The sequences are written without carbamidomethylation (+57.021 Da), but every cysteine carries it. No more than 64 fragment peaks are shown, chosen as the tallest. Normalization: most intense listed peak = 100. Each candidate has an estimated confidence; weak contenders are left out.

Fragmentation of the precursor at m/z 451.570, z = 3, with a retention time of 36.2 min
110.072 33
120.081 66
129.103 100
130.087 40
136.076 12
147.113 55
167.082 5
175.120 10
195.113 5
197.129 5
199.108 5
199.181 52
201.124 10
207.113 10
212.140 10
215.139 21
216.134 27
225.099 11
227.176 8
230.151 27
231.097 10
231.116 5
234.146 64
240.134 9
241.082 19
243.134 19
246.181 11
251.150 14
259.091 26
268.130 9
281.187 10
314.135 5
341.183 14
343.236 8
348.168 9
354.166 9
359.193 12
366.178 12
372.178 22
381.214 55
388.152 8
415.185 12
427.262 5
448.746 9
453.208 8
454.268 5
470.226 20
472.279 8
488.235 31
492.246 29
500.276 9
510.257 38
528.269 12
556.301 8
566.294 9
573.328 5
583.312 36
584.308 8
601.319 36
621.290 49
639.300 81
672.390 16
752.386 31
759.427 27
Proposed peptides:
* TKEQ[+0.9840]ILEEFSK (near certain, 99%)
Mods: deamidation on Q4
Intensity explained: 76%
Backbone bonds with an ion: 9 of 10
Protein: Heterogeneous nuclear ribonucleoprotein Q (SYNCRIP, O60506)
Measured neutral mass: 1351.688 Da
Order not shown by the fragments: T1-K2
Peak labels: y1 +K 147.113; y2 +S 234.146; y3 +F 381.214; y4 +E 510.257; y5 +E 639.300; y6 +L 752.386; b2 +TK 230.151; b3 +E 359.193; b4 +Q[+0.9840] 488.235; b5 +I 601.319; y1-H2O 129.103; y1-NH3 130.087; y2-H2O 216.134; y4-H2O 492.246; y5-H2O 621.290; b2-H2O 212.140; b3-H2O 341.183; b4-H2O 470.226; b5-H2O 583.312; a5 573.328; IL-CO internal 199.181; Q[+0.9840]I-CO internal 215.139; IL internal 227.176; EQ[+0.9840]-CO internal 231.097; EQ[+0.9840]-H2O internal 241.082; Q[+0.9840]I internal 243.134; EQ[+0.9840] internal 259.091; EQ[+0.9840]I-H2O internal 354.166; EQ[+0.9840]I internal 372.178; KEQ[+0.9840]I internal 500.276; Imm-F 120.081

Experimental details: Species of origin: Homo sapiens. Digest: trypsin. The method of fragmentation was HCD.